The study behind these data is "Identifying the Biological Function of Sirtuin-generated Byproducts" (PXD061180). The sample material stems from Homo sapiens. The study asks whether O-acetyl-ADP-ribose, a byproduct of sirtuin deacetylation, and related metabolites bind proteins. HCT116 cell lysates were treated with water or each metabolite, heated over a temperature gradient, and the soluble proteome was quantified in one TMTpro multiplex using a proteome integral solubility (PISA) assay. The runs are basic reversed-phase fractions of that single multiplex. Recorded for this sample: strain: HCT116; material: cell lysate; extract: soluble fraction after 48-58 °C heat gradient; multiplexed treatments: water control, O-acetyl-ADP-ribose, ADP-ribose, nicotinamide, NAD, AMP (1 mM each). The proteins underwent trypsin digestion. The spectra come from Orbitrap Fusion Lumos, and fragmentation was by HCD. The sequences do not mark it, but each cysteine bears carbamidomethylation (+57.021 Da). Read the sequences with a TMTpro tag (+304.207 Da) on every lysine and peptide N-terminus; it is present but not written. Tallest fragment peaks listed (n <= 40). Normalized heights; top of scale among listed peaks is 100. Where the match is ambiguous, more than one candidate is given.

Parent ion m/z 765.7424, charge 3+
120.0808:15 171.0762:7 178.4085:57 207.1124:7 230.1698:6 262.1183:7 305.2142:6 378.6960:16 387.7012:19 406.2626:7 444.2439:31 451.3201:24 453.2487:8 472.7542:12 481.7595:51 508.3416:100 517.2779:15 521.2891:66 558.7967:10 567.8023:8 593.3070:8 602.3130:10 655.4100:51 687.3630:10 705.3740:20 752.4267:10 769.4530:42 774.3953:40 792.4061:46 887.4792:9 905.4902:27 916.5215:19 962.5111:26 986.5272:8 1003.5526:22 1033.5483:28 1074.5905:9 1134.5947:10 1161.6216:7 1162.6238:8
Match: TDPSSLGATSASFNFGK [99%]
Modifications: only the fixed ones | Chemical formula: C89[13C]14H161N21[15N]4O33 | Matched intensity: 70% | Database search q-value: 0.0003 | Protein match: Nuclear pore complex protein Nup50 (NUP50, Q9UKX7) | Location: 259-275 | Precursor neutral mass: 2294.205 Da
Annotation: 508.3416 is y2 | 521.2891 is b2 | 655.4100 is y3 | 792.4061 is b5 | 769.4530 is y4 | 774.3953 is b5-H2O | 1033.5483 is b8 | 905.4902 is b6 | 962.5111 is b7 | 451.3201 is y1 | 1003.5526 is y6 | 705.3740 is b4 | 916.5215 is y5 | 120.0808 is F immonium | 752.4267 is y4-NH3 | 687.3630 is b4-H2O | 1134.5947 is b9 | 887.4792 is b6-H2O | 1074.5905 is y7 | 986.5272 is y6-NH3 | 1162.6238 is y8 13C | 262.1183 is int(FN) | 406.2626 is b1 | 1161.6216 is y8 | 305.2142 is tag ion